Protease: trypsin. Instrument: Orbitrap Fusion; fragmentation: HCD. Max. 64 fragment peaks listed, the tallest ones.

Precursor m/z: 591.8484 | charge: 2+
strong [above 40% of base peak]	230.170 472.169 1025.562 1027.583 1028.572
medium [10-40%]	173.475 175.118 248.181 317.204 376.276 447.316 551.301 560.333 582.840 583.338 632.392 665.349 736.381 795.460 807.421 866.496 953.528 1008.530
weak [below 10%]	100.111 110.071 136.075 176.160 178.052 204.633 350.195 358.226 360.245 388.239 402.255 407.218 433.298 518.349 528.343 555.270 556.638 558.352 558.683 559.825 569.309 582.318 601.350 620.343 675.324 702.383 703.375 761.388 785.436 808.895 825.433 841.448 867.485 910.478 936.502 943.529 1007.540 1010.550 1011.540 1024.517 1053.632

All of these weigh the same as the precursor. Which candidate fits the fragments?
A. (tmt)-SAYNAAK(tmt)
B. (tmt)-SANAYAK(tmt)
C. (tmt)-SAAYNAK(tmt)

Candidate A, (tmt)-SAYNAAK(tmt).

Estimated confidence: 0.99
Peaks accounted for: Y immonium = 136.075, cleaved tag = 230.170, b_1+ = 317.204, a_2+ = 360.245, y_1+ = 376.276, b_2+ = 388.239, y_2+ = 447.316, y_3+ = 518.349, b_3+ = 551.301, prec-H2O++ = 582.840, prec-NH3++ = 583.338, y_4+ = 632.392, b_4+ = 665.349, b_5+ = 736.381, y_5+ = 795.460, b_6+ = 807.421, y_6+ = 866.496